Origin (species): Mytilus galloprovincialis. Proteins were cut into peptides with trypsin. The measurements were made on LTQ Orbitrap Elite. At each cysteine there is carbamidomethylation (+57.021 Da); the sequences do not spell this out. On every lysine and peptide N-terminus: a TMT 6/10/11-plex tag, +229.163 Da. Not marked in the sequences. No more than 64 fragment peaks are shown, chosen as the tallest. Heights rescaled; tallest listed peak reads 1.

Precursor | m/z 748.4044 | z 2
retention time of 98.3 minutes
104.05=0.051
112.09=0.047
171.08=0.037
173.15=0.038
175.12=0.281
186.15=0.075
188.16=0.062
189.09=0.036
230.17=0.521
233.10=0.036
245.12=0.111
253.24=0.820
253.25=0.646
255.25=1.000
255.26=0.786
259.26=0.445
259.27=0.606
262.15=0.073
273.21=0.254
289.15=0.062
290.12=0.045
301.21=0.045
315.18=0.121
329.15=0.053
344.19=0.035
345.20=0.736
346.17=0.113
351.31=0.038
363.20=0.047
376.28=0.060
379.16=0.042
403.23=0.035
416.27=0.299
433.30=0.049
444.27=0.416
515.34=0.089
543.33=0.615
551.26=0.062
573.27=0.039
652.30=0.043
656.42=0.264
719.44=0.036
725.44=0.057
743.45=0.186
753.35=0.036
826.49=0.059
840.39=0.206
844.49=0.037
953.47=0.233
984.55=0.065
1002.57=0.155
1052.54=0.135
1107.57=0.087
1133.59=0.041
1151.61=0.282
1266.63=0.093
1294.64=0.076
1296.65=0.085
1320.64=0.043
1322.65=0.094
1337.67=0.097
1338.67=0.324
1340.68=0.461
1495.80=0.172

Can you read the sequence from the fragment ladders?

Neutral mass 1494.794 Da (precursor m/z 748.4044, 2+).

y ladder (C-terminus first), start = water + proton (19.018):
y1 175.12: +156.10 = R
y2 262.15: +87.03 = S
y3 363.20: +101.05 = T
y5 551.26: +188.06 = maybe G + M, or S + T; order not shown
y6 652.30: +101.04 = T
y7 753.35: +101.05 = T
y8 840.39: +87.04 = S
y9 953.47: +113.08 = L/I
y10 1052.54: +99.07 = V
y11 1151.61: +99.07 = V
The whole peptide (MH+) lies 344.19 above the last y ion, matching D with the terminal +229.16

With a proton (1.007) as the starting point, the b ladder from the N-terminus reads:
b1 345.20: +344.19 = D with the terminal +229.16
b2 444.27: +99.07 = V
b3 543.33: +99.06 = V
b4 656.42: +113.09 = L/I
b5 743.45: +87.03 = S
b6 844.49: +101.04 = T
b8 1002.57: +158.08 = maybe A + S, or G + T; order not shown

From b 1002.57, y 551.26 and the neutral mass: 57.02 = G
From b 1002.57, y 363.20 and the neutral mass: 131.04 = M

DVVISTTGMTSR, calculated mass 1494.791 Da, is the peptide that was matched. Note that the steps do not separate L from I.

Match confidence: 99%
Peaks accounted for: 345.20: b1; 543.33: b3; 230.17: tag ion; 444.27: b2; 416.27: a2; 1151.61: y11; 175.12: y1; 656.42: b4; 953.47: y9; 840.39: y8; 743.45: b5; 1495.80: precursor; 1002.57: b8; 1052.54: y10; 346.17: y3-NH3; 245.12: y2-NH3; 515.34: a3; 262.15: y2; 984.55: b8-H2O; 551.26: y5; 826.49: b6-H2O; 725.44: b5-H2O; 104.05: imm. M; 363.20: y3; 112.09: imm. R-NH3; 290.12: internal-TGM; 652.30: y6; 844.49: b6; 753.35: y7